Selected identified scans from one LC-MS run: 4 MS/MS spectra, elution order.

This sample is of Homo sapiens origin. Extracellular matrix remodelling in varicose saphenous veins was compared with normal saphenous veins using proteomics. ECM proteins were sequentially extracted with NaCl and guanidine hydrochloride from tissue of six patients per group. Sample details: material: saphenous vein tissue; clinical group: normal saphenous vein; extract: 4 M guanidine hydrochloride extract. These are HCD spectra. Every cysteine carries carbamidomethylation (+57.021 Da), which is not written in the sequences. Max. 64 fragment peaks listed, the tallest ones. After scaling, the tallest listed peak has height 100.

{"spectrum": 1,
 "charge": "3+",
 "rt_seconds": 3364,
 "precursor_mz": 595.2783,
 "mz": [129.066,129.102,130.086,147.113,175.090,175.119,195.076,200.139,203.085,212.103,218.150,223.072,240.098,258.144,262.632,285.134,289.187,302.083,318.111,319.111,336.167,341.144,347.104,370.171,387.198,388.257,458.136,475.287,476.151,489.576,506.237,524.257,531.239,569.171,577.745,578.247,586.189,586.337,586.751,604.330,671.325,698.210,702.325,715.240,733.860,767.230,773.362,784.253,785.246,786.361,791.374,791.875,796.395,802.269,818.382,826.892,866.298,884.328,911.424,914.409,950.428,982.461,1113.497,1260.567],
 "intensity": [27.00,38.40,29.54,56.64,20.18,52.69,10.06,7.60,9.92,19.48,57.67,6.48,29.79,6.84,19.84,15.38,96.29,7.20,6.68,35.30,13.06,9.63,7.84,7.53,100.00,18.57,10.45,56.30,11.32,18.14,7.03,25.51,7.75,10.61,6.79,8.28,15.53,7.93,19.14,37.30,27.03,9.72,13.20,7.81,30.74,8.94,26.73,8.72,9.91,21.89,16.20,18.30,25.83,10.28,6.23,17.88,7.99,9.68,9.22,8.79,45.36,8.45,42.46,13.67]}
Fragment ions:
m/z 175.09: a2+
m/z 175.12: y1+
m/z 203.09: b2+
m/z 262.63: y4++
m/z 318.11: b3+
m/z 336.17: y5++
m/z 341.14: PQD internal
m/z 370.17: y3-NH3+
m/z 387.20: y3+
m/z 489.58: y12+++
m/z 506.24: y8++
m/z 524.26: y4+
m/z 671.33: y5+
m/z 702.33: b6+
m/z 733.86: y12++
m/z 773.36: b7+
m/z 791.37: y13++
m/z 791.88: y13++ iso1
m/z 818.38: y14-NH3++
m/z 826.89: y14++
m/z 914.41: y7+
m/z 1113.50: b10+
m/z 1260.57: b11+
Rank 1: MADIRDAPQDFHPDR [0.99]
Modified residues: none

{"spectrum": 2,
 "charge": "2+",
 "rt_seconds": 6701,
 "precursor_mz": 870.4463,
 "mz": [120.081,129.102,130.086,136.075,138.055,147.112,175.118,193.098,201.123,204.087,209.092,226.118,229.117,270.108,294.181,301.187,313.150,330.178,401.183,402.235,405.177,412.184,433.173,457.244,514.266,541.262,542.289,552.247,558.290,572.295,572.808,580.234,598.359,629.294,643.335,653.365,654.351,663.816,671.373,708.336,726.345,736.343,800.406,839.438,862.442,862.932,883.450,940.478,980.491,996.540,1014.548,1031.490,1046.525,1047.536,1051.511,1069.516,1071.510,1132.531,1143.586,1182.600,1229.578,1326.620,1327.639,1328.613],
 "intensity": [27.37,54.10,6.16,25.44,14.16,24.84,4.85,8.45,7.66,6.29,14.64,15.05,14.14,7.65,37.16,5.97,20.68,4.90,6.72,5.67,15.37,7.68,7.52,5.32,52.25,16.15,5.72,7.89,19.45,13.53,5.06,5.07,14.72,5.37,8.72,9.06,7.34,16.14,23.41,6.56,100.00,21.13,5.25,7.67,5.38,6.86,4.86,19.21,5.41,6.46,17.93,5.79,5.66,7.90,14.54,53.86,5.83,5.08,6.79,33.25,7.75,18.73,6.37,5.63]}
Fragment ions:
m/z 120.08: F immonium
m/z 129.10: y1-H2O+
m/z 130.09: y1-NH3+
m/z 136.08: Y immonium
m/z 147.11: y1+
m/z 201.12: a2+
m/z 229.12: b2+
m/z 270.11: PN(deam)G internal
m/z 294.18: y2+
m/z 330.18: SNK internal
m/z 412.18: b4-H2O+
m/z 433.17: PN(deam)GY internal
m/z 457.24: y3+
m/z 514.27: y4+
m/z 541.26: b5-NH3+
m/z 558.29: b5+
m/z 629.29: y5+
m/z 653.37: b6-H2O+
m/z 654.35: b6-NH3+
m/z 671.37: b6+
m/z 726.35: y6+
m/z 800.41: b7+
m/z 839.44: y7+
m/z 883.45: b8-H2O+
m/z 940.48: y8+
m/z 996.54: b9-H2O+
m/z 1014.55: b9+
m/z 1051.51: y9-H2O+
m/z 1069.52: y9+
m/z 1182.60: y10+
Rank 1: LDSNKIETIPN(deam)GYFK [0.99]
Modified residues: deamidation on N11

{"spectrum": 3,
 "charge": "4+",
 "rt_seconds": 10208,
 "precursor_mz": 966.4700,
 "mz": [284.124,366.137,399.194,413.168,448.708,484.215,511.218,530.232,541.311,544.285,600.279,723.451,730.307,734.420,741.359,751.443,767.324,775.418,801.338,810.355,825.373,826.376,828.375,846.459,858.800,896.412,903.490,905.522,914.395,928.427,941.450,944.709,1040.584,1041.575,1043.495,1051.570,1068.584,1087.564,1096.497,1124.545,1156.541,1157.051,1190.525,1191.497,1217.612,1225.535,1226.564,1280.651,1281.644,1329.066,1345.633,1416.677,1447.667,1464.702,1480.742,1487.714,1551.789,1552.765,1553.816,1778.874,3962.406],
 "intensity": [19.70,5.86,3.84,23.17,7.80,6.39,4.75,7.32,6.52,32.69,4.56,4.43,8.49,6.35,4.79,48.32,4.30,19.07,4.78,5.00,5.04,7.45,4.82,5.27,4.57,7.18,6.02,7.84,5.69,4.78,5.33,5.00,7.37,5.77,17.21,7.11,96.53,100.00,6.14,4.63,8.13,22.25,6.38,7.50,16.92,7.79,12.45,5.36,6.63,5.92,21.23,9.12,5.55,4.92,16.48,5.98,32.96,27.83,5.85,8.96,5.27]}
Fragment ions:
m/z 284.12: PDA internal
m/z 413.17: PDAE internal
m/z 541.31: b4+
m/z 544.29: y11++
m/z 723.45: a6+
m/z 734.42: b6-NH3+
m/z 751.44: b6+
m/z 775.42: y7+
m/z 846.46: y8+
m/z 903.49: y9+
m/z 905.52: b8+
m/z 1040.58: a9+
m/z 1043.50: y22++
m/z 1051.57: b9-NH3+
m/z 1068.58: b9+
m/z 1087.56: y11+
m/z 1124.55: b22++
m/z 1156.54: y24++
m/z 1280.65: b11+
m/z 1281.64: b11+ iso1
m/z 1345.63: y13+
m/z 1416.68: y14+
m/z 1480.74: b13+
m/z 1487.71: y15+
m/z 1551.79: b14+
Rank 1: (carb)-IVERPLPGYPDAEAPEPSSAGAQAAEEPSGAGSEELIK [0.90]
Modified residues: carbamylation on the N-terminus

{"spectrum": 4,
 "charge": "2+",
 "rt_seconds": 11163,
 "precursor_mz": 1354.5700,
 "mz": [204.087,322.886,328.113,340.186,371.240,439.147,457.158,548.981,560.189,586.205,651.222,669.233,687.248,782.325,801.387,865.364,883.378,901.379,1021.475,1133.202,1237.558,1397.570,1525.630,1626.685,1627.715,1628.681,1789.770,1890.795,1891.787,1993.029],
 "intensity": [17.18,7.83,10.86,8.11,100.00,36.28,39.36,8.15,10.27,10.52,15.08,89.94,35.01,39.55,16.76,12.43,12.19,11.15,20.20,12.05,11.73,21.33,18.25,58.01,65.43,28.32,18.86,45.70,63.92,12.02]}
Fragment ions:
m/z 328.11: b3-H2O+
m/z 371.24: y3+
m/z 457.16: b4-H2O+
m/z 586.21: b5-H2O+
m/z 687.25: b6-H2O+
m/z 801.39: y6+
m/z 901.38: b8-H2O+
m/z 1021.48: y8+
m/z 1237.56: y10+
m/z 1397.57: y11+
m/z 1525.63: y12+
m/z 1626.69: y13+
m/z 1789.77: y14+
m/z 1890.80: y15+
m/z 1891.79: y15+ iso1
Rank 1: Q(deam)DTEETITYTQCTDGYEWDPVR [0.85]; or something unlisted [0.15]
Modified residues: deamidation on Q1